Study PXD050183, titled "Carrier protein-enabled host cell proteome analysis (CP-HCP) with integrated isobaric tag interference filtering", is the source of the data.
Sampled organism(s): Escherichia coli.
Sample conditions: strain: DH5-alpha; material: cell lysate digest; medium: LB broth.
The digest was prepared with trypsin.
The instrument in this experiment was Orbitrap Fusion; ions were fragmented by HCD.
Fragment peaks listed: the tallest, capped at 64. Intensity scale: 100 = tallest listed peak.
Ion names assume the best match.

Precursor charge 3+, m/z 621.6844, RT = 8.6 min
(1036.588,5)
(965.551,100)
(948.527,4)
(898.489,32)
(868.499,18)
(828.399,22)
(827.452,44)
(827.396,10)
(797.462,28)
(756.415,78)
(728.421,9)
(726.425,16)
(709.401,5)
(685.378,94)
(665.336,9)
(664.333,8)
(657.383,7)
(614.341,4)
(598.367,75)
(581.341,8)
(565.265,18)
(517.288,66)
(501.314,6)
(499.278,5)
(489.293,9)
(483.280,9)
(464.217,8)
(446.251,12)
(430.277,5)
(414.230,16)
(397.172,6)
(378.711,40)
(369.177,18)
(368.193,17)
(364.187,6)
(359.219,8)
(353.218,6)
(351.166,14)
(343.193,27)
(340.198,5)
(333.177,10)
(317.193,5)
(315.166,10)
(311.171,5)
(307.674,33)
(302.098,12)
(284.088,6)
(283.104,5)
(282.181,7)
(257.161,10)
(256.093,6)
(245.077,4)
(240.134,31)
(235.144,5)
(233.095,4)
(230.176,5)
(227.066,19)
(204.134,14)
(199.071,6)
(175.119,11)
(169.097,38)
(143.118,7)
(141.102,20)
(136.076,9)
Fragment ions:
m/z 175.119: y1
m/z 317.193: y3
m/z 430.277: y4
m/z 501.314: y5
m/z 598.367: y6
m/z 726.425: y7
m/z 797.462: y8
m/z 868.499: y9
m/z 965.551: y10
m/z 483.280: y10 2+
m/z 1036.588: y11
m/z 709.401: y16 2+
m/z 517.288: b3
m/z 614.341: b4
m/z 685.378: b5
m/z 756.415: b6
m/z 827.452: b7
m/z 898.489: b8
m/z 581.341: y6-NH3
m/z 948.527: y10-NH3
m/z 499.278: b3-H2O
m/z 489.293: a3
m/z 141.102: internal AP-CO
m/z 169.097: internal AP
m/z 240.134: internal APA
m/z 282.181: internal PAL
m/z 311.171: internal APAA
m/z 353.218: internal PALA
m/z 368.193: internal PAAQ
Call: (tmt)-ESAPAAAAPAAQPALAAR [firm]
Precursor error: +5.4 ppm
Intensity explained: 65%
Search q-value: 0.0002
From protein: Dihydrolipoyllysine-residue succinyltransferase component of 2-oxoglutarate dehydrogenase complex (sucB, P0AFG7)
Location: 157-174
Neutral mass: 1862.031 Da
Order taken from the database: E1-S2